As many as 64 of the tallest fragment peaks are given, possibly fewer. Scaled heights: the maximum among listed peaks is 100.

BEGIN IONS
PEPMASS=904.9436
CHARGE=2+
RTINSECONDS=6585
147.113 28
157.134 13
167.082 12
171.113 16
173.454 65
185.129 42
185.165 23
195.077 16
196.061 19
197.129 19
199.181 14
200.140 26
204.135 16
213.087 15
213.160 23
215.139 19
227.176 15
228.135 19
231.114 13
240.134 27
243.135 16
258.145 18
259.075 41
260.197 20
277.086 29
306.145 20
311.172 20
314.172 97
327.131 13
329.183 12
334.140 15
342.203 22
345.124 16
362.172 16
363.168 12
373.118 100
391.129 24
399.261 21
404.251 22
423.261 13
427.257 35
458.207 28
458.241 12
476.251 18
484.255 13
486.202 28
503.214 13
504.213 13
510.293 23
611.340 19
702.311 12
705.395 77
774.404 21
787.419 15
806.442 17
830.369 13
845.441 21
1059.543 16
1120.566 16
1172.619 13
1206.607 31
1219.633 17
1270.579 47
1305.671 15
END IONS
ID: EM(+15.99)NLVFDVAYTSYLK
Match confidence: 99%
Alternative assignments: none in contention
Formula: C83H125N17O26S | Monoisotopic mass: 1807.8702 Da | Precursor mass error: +1.3 ppm | Protein match: 2,3-bisphosphoglycerate-dependent phosphoglycerate mutase (gpmA, Q8RFG9) | Protein's organism: Fusobacterium nucleatum
Explained peaks:
  147.113 y1
  260.197 y2
  423.261 y3
  510.293 y4
  611.340 y5
  774.404 y6
  845.441 y7
  1059.543 y9
  1206.607 y10
  1305.671 y11
  277.086 b2
  391.129 b3
  504.213 b4
  213.087 b2-CH4SO
  259.075 b2-H2O
  327.131 b3-CH4SO
  373.118 b3-H2O
  486.202 b4-H2O
  362.172 internal VFD

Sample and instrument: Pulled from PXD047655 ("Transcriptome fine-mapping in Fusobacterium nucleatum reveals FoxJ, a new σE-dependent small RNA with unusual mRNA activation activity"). The specimen is from Fusobacterium nucleatum subsp. nucleatum ATCC 23726. The sample: strain: ATCC 23726; material: cells; genome: NZ_CP028109.1. The enzyme used for digestion was trypsin. The fragmentation method was HCD, and the measurements were made on Orbitrap Fusion.